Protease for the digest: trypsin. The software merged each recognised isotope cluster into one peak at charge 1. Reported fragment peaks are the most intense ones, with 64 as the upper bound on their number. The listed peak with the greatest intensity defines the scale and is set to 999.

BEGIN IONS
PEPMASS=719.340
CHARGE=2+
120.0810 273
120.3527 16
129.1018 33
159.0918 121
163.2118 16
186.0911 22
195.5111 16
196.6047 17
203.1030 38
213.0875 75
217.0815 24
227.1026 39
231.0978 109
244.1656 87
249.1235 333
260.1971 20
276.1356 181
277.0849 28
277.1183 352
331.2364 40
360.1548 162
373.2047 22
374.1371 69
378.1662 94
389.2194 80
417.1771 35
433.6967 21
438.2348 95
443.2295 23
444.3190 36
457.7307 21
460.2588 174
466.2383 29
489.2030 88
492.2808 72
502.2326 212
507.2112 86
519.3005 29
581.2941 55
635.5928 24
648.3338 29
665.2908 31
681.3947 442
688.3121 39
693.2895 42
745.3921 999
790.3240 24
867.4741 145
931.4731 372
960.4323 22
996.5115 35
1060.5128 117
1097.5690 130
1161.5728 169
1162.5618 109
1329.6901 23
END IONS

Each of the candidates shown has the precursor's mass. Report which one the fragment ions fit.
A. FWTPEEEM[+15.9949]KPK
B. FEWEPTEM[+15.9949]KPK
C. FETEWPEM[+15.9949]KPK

The answer is FETEWPEM[+15.9949]KPK, option C. Matched ions (b and y): 4 for A, 6 for B and 14 for C.

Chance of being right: 99%
Peak annotations: 244.1656 y2 +PK, 519.3005 y4 +M[+15.9949]K, 648.3338 y5 +E, 745.3921 y6 +P, 373.2047 y6++, 931.4731 y7 +W, 466.2383 y7++, 1060.5128 y8 +E, 1161.5728 y9 +T, 581.2941 y9++, 277.1183 b2 +FE, 378.1662 b3 +T, 507.2112 b4 +E, 693.2895 b5 +W, 129.1018 y1-H2O, 681.3947 y6-CH4SO, 867.4741 y7-CH4SO, 457.7307 y7-NH3++, 996.5115 y8-CH4SO, 1097.5690 y9-CH4SO, 360.1548 b3-H2O, 489.2030 b4-H2O, 249.1235 a2, 665.2908 a5, 203.1030 int ET-CO, 213.0875 int ET-H2O, 227.1026 int PE, 231.0978 int ET, 276.1356 int M[+15.9949]K, 277.0849 int EM[+15.9949], 374.1371 int PEM[+15.9949], 417.1771 int TEW, 502.2326 int PEM[+15.9949]K, 120.0810 immonium F, 159.0918 immonium W